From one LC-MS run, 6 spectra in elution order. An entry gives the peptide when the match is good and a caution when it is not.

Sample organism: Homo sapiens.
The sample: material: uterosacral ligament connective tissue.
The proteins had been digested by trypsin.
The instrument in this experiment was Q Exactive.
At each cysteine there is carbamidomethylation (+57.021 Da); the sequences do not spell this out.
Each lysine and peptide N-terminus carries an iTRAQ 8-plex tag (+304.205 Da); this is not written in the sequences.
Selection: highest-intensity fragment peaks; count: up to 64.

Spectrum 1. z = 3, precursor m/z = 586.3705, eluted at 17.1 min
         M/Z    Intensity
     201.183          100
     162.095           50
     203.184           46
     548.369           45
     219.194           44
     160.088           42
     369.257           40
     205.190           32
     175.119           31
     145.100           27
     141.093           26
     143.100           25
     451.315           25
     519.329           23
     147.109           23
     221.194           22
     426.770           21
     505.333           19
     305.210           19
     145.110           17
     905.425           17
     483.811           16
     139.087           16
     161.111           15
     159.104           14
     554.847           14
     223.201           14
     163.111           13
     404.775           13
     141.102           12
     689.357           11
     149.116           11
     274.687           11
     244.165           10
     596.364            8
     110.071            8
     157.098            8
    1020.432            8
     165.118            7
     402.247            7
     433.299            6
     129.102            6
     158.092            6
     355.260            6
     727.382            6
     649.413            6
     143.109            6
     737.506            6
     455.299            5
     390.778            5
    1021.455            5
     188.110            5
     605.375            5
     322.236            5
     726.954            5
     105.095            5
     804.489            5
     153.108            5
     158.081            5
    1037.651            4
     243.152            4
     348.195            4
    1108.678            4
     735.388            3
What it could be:
1. KATGAATPK, confident
Intensity explained: 24%
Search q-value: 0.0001
From protein: Histone H1.4 (H1-4, P10412)
Ions assigned: y2 548.369 | b1++ 369.257 | y1 451.315 | b5++ 519.329 | cleaved tag 305.210 | b4++ 483.811 | b6++ 554.847 | b2++ 404.775 | y2++ 274.687 | b7-H2O++ 596.364 | y3 649.413 | b1 737.506 | b3++ 455.299 | b7++ 605.375 | b5 1037.651 | b6 1108.678

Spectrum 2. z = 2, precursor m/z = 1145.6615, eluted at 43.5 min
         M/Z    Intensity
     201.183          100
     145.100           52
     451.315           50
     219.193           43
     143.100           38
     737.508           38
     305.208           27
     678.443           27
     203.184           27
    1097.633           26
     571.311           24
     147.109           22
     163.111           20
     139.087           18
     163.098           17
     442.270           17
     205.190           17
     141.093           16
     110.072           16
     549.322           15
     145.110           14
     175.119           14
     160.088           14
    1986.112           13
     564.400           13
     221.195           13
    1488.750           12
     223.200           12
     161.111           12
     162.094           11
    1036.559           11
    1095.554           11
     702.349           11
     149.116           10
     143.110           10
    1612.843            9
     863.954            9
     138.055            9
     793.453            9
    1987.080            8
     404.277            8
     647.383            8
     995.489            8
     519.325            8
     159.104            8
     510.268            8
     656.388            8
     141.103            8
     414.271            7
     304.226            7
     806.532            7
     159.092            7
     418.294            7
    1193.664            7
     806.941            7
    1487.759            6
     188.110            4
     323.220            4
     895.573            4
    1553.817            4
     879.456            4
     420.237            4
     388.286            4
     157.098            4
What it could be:
1. KSASDLTWDNLK, confident
Intensity explained: 26%
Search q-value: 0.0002
From protein: Serotransferrin (TF, P02787)
Ions assigned: y1 451.315 | b1 737.508 | cleaved tag 305.208 | y3 678.443 | b5 1097.633 | y2 564.400 | b9 1612.843 | b10++ 863.954 | y4 793.453 | b7-H2O++ 647.383 | b7++ 656.388 | b2-H2O 806.532 | imm. W 159.092 | y7 1193.664 | b9++ 806.941 | b3 895.573 | y11 1553.817

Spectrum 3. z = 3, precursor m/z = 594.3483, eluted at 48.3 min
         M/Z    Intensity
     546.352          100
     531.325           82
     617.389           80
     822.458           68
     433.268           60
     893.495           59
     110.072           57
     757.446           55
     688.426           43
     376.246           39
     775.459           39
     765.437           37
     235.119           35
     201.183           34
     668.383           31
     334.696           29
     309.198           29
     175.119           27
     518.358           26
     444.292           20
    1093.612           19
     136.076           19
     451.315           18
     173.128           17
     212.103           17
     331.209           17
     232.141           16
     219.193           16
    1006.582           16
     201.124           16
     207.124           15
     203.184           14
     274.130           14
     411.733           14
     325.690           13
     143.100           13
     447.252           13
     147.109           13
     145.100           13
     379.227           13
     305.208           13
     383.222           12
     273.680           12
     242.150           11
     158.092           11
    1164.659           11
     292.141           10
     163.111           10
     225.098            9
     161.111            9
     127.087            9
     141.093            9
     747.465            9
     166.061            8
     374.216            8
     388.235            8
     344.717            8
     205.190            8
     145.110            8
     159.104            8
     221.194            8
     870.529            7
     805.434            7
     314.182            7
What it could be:
1. AGLAASLAGPHSIVGR, confident
Intensity explained: 78%
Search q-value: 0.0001
From protein: Extracellular superoxide dismutase [Cu-Zn] (SOD3, P08294)
Ions assigned: b3 546.352 | y5 531.325 | b4 617.389 | y8 822.458 | b2 433.268 | y9 893.495 | imm. H 110.072 | b6-H2O 757.446 | b5 688.426 | b1 376.246 | b6 775.459 | y7 765.437 | int(PH) 235.119 | y6 668.383 | y6++ 334.696 | y1 175.119 | a3 518.358 | y4 444.292 | y11 1093.612 | int(SL-CO) 173.128 | y3 331.209 | y2 232.141 | y10 1006.582 | int(SL) 201.124 | int(PH-CO) 207.124 | y8++ 411.733 | y6-H2O++ 325.690 | y9++ 447.252 | y7++ 383.222 | int(GLA) 242.150 | y1-NH3 158.092 | y12 1164.659 | int(GPH) 292.141 | int(HS) 225.098 | a6 747.465 | y7-H2O++ 374.216 | b7-H2O 870.529 | y8-NH3 805.434 | y3-NH3 314.182

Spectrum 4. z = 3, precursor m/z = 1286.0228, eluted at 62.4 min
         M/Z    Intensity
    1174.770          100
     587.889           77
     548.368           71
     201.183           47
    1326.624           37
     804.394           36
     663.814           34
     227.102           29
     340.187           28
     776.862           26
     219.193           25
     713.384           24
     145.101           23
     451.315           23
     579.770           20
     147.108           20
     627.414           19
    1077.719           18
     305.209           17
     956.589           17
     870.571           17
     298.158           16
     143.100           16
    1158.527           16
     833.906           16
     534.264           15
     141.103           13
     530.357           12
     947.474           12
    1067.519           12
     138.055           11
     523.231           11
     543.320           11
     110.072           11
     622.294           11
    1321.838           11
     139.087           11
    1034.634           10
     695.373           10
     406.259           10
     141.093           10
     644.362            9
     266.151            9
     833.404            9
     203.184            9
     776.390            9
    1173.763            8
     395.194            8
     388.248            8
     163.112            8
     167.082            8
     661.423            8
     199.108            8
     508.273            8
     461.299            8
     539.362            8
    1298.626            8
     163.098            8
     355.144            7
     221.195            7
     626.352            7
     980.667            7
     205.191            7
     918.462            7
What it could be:
1. YGPPCPSCPAPEFLGGPSVFLFPPKPK, tentative
Ions assigned: y5 1174.770 | y5++ 587.889 | y2 548.368 | y1 451.315 | int(PPK) 627.414 | y4 1077.719 | cleaved tag 305.209 | y2-H2O 530.357 | y6 1321.838 | int(PAP) 266.151 | y6++ 661.423 | y4++ 539.362 | int(PPC) 355.144 | y3 980.667

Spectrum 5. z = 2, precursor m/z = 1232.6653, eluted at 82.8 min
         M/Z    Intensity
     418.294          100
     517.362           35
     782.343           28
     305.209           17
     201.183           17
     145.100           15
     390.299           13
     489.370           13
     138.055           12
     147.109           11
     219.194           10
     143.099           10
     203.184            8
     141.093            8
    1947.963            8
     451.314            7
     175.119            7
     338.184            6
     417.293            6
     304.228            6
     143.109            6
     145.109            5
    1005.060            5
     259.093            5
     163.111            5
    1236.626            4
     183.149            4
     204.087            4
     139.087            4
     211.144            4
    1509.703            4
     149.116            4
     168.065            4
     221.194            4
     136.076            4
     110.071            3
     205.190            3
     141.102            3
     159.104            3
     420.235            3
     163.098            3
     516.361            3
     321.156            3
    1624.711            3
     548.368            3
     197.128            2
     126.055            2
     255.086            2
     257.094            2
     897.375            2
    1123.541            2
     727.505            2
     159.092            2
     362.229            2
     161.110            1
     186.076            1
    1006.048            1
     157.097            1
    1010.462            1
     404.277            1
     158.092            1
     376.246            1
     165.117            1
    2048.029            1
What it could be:
1. LVPLLDTGDIIIDGGNSEYR, confident
Intensity explained: 53%
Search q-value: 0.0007
From protein: 6-phosphogluconate dehydrogenase, decarboxylating (PGD, P52209)
Ions assigned: b1 418.294 | b2 517.362 | y7 782.343 | a1 390.299 | a2 489.370 | y18 1947.963 | y1 175.119 | y2 338.184 | y11 1236.626 | int(PL-CO) 183.149 | int(PL) 211.144 | y14 1509.703 | imm. Y 136.076 | y2-NH3 321.156 | int(VP) 197.128 | y8 897.375 | y10 1123.541 | b4 727.505 | y9 1010.462 | y1-NH3 158.092

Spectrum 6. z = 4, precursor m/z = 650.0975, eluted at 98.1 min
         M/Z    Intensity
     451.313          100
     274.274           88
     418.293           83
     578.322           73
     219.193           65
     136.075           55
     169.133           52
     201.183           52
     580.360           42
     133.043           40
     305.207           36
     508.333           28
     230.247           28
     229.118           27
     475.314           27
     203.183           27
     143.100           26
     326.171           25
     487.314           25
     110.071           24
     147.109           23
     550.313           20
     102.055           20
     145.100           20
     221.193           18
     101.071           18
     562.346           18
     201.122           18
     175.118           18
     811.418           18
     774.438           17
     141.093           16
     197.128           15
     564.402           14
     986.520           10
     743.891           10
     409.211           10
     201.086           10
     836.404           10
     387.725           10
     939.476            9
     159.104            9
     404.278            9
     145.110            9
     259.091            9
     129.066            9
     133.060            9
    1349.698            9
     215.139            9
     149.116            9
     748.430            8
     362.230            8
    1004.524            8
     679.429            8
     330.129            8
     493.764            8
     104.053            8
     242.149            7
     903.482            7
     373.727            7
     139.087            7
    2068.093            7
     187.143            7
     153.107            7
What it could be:
1. ICPVETLVEEAIQCAEK, confident
Intensity explained: 35%
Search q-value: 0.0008
From protein: Enoyl-CoA hydratase, mitochondrial (ECHS1, P30084)
Ions assigned: y1 451.313 | b1 418.293 | b2 578.322 | y2 580.360 | imm. C(cam) 133.043 | cleaved tag 305.207 | imm. E 102.055 | imm. Q 101.071 | y2-H2O 562.346 | y4 811.418 | b4 774.438 | b6-H2O 986.520 | y5 939.476 | b6 1004.524 | b5 903.482